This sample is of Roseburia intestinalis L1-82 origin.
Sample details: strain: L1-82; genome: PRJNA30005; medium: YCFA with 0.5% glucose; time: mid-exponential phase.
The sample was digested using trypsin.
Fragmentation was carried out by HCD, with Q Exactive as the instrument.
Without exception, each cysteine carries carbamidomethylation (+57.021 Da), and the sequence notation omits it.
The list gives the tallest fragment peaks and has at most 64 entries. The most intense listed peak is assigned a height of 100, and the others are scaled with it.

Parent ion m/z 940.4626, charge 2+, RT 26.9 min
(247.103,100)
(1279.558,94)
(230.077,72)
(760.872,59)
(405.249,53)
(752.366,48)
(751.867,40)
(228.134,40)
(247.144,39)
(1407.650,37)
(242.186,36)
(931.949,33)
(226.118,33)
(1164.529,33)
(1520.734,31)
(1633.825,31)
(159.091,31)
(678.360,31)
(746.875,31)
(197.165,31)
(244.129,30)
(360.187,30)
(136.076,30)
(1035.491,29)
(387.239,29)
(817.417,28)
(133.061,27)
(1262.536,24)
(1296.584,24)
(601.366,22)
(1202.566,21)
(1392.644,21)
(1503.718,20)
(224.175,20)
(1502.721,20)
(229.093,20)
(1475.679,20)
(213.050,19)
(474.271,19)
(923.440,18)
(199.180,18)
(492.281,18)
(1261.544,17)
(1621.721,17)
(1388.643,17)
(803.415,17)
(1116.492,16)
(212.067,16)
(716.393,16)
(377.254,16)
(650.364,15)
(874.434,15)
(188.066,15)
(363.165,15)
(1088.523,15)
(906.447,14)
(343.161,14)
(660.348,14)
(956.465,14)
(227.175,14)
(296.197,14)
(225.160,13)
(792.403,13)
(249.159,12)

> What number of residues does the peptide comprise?
Number of residues: 15.

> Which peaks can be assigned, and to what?
133.061,y1
136.076,imm. Y
159.091,imm. W
199.180,int. LI-CO
224.175,b2-H2O
225.160,b2-NH3
227.175,int. LI
228.134,int. IN
229.093,y2-H2O
230.077,y2-NH3
242.186,b2
244.129,int. DK
247.103,y2
343.161,y3-NH3
360.187,y3
377.254,a3
387.239,b3-H2O
405.249,b3
474.271,b4-H2O
492.281,b4
601.366,y5
650.364,a5
660.348,b5-H2O
678.360,b5
716.393,y6
751.867,b12-H2O++
752.366,b12-NH3++
760.872,b12++
792.403,b6
817.417,b13++
874.434,b14++
906.447,b7
931.949,prec-NH3++
956.465,y8-H2O
1035.491,b8
1088.523,y9
1164.529,b9
1202.566,y10
1261.544,b10-H2O
1262.536,b10-NH3
1279.558,b10
1388.643,y11
1407.650,b11
1475.679,y12
1502.721,b12-H2O
1503.718,b12-NH3
1520.734,b12
1621.721,y13-NH3
1633.825,b13

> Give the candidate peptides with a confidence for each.
KLYSWNNEEDKLINN - confident

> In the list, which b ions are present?
b2, b3, b4, b5, b6, b7, b8, b9, b10, b11, b12, b13 and b14.

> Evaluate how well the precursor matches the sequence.
m/z calculated: 940.4629. Resulting error: -0.3 ppm.